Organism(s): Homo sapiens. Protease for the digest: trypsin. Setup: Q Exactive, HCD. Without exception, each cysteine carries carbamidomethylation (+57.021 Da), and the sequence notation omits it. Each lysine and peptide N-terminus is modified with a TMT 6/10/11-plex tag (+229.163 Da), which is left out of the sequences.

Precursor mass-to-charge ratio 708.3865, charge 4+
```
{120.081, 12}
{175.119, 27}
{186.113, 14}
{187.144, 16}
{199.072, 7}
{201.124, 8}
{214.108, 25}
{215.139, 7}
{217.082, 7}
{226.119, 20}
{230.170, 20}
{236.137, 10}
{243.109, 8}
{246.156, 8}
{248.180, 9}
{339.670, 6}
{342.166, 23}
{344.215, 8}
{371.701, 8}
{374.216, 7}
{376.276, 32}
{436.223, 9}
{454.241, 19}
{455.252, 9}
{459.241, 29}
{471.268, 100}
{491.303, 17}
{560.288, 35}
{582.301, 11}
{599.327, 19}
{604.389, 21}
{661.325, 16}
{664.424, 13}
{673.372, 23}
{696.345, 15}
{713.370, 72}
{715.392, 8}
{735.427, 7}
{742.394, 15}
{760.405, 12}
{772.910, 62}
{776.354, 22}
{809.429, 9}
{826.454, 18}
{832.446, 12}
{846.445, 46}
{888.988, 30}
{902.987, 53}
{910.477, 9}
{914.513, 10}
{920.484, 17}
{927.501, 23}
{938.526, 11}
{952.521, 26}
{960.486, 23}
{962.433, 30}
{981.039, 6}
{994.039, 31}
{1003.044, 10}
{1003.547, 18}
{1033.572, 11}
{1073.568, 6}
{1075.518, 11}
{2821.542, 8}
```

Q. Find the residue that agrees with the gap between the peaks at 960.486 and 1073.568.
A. Spacing 113.082 -> leucine or isoleucine (L/I), residue mass 113.084.

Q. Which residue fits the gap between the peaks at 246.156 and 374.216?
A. Delta = 128.060; match: glutamine (Q) (residue mass 128.059).

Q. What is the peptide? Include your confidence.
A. NDTLSEAISIRDFLVTLNQPQAR, 0.99

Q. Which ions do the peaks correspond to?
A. 471.268: y4+; 713.370: y6+; 772.910: b12++; 902.987: b14++; 846.445: b13++; 560.288: b3+; 994.039: b16-H2O++; 459.241: b2+; 175.119: y1+; 952.521: b15++; 927.501: y8+; 960.486: b7+; 673.372: b4+; 230.170: cleaved tag; 226.119: internal QP; 599.327: y5+; 454.241: y4-NH3+; 1003.547: b16++ M+1; 826.454: y7+; 187.144: internal TL-CO; 696.345: y6-NH3+; 742.394: b5-H2O+; 760.405: b5+; 120.081: imm. F; 582.301: y5-NH3+; 1003.044: b16++; 236.137: y4++; 455.252: y8-H2O++; 910.477: y8-NH3+; 809.429: y7-NH3+; 715.392: b11++; 243.109: internal NQ; 344.215: b1+; 246.156: y2+; 201.124: internal LS; 374.216: y3+; 215.139: internal TL; 199.072: internal DT-H2O; 217.082: internal DT; 1073.568: b8+